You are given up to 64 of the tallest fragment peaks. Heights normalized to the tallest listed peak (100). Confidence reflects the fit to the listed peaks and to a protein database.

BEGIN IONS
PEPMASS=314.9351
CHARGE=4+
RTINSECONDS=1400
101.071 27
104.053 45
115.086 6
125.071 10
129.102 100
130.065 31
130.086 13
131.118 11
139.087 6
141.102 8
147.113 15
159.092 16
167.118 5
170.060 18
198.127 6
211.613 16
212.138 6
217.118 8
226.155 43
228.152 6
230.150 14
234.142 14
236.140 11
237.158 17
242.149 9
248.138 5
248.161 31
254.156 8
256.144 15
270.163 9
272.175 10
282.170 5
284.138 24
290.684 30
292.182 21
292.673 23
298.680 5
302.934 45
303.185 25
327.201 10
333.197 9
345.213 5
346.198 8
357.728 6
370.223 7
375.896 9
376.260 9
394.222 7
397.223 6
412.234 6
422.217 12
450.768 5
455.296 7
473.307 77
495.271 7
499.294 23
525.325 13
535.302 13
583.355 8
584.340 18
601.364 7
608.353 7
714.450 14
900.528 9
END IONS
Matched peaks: {"y1 +K": 147.113, "y2 +T": 248.161, "y3 +K": 376.260, "y4 +P": 473.307, "y4²⁺": 237.158, "y5 +Q": 601.364, "y6 +I": 714.450, "y6²⁺": 357.728, "y7 +W": 900.528, "y7²⁺": 450.768, "y8²⁺ +P": 499.294, "y8³⁺": 333.197, "y9³⁺ +K": 375.896, "y1-H2O": 129.102, "y1-NH3": 130.086, "y2-H2O": 230.150, "y4-H2O": 455.296, "y4-H2O²⁺": 228.152, "y5-H2O": 583.355, "y5-NH3": 584.340, "y5-H2O²⁺": 292.182, "y5-NH3²⁺": 292.673, "int(PKT)": 327.201, "int(PWI)": 397.223, "int(KPW)": 412.234, "Q immonium": 101.071, "M immonium": 104.053, "W immonium": 159.092}
Top candidate: MKPWIQPKTK
Posterior probability: 0.99
Other possibilities: none found
Elemental formula: C59H97N15O13S | Calculated mass: 1255.7111 Da | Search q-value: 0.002 | Neutral mass: 1255.711 Da | Order not fixed by the main ion series: none

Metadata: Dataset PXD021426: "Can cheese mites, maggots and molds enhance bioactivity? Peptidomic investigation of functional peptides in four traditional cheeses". The study's record names Bos taurus and Ovis aries. Sample conditions: material: cheese; extract: water extract, Folch upper phase, C18 SPE peptides. Protease for the digest: trypsin. The mass spectrometer used for acquisition was Q Exactive.